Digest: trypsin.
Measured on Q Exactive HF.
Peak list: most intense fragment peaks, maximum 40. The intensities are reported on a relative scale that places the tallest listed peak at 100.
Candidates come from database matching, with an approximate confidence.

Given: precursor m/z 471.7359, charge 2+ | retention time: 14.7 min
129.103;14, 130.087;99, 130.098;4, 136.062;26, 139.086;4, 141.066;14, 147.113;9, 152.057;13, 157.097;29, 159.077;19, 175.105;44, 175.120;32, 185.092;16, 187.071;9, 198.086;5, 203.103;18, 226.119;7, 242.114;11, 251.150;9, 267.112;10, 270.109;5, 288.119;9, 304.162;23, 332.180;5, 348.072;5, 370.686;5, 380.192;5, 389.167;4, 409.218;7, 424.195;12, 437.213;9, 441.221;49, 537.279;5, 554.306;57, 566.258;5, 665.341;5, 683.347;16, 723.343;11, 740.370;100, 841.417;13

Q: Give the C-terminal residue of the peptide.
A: Arginine, i.e. R.

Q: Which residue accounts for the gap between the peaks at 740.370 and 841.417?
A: Peak-to-peak difference 101.047; matches threonine (T), residue mass 101.048.

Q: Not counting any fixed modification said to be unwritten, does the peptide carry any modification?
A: No, nothing to report.

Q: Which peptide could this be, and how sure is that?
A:
1) TTGELHER (confidence 0.99)

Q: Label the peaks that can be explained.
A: 141.07 = internal TG-H2O; 159.08 = internal TG; 175.12 = y1; 185.09 = b2-H2O; 187.07 = internal GE; 203.10 = b2; 242.11 = b3-H2O; 251.15 = internal LH; 270.11 = internal TGE-H2O; 288.12 = internal TGE; 304.16 = y2; 370.69 = y6(2+); 380.19 = internal ELH; 389.17 = b4; 424.20 = y3-NH3; 437.21 = internal GELH; 441.22 = y3; 537.28 = y4-NH3; 554.31 = y4; 665.34 = y5-H2O; 683.35 = y5; 723.34 = y6-NH3; 740.37 = y6; 841.42 = y7

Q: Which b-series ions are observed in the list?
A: b2 and b4.

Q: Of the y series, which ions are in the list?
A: y1, y2, y3, y4, y5, y6 and y7.

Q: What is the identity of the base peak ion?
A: The peak at m/z 740.370 is the ion y6, which here means the last 6 residues (GELHER), charge 1+.

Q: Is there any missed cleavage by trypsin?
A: None were missed.